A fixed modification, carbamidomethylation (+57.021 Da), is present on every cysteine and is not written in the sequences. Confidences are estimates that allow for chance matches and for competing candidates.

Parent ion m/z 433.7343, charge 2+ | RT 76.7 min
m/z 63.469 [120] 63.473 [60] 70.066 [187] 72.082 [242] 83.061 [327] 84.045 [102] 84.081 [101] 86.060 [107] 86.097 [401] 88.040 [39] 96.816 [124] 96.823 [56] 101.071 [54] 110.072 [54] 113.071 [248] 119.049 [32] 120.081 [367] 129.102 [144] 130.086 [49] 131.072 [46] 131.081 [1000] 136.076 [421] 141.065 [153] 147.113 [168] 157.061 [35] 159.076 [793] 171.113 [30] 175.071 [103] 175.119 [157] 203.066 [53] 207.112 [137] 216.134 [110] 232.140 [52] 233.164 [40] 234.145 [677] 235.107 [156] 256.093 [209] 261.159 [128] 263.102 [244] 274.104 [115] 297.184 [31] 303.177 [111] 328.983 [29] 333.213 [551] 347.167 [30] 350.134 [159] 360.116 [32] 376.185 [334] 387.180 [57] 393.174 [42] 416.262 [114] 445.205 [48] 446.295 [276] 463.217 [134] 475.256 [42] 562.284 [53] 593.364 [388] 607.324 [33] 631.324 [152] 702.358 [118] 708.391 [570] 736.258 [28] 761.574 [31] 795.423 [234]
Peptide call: ASDFLVSK (very high, 99%)
Calculated mass: 865.4545 Da; Error: -0.6 ppm; Matched intensity: 71%; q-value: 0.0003; Precursor neutral mass: 865.454 Da
What each peak is:
* 147.11 = y1
* 234.15 = y2
* 333.21 = y3
* 446.30 = y4
* 593.36 = y5
* 297.18 = y5^2
* 708.39 = y6
* 795.42 = y7
* 159.08 = b2
* 274.10 = b3
* 129.10 = y1-18
* 130.09 = y1-17
* 216.13 = y2-18
* 141.07 = b2-18
* 256.09 = b3-18
* 131.08 = a2
* 175.07 = int(SD-28)
* 203.07 = int(SD)
* 233.16 = int(FL-28)
* 235.11 = int(DF-28)
* 261.16 = int(FL)
* 263.10 = int(DF)
* 350.13 = int(SDF)
* 376.19 = int(DFL)
* 463.22 = int(SDFL)
* 475.26 = int(DFLV)
* 72.08 = imm. V
* 84.08 = imm. K-17
* 86.10 = imm. L/I
* 88.04 = imm. D
* 120.08 = imm. F

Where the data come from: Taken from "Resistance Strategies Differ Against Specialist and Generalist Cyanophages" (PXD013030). Sample conditions: organism: Synechococcus; treatment: cyanophage infection. Proteins were subjected to digestion with trypsin. Tandem mass spectra were obtained on Q Exactive by means of HCD fragmentation.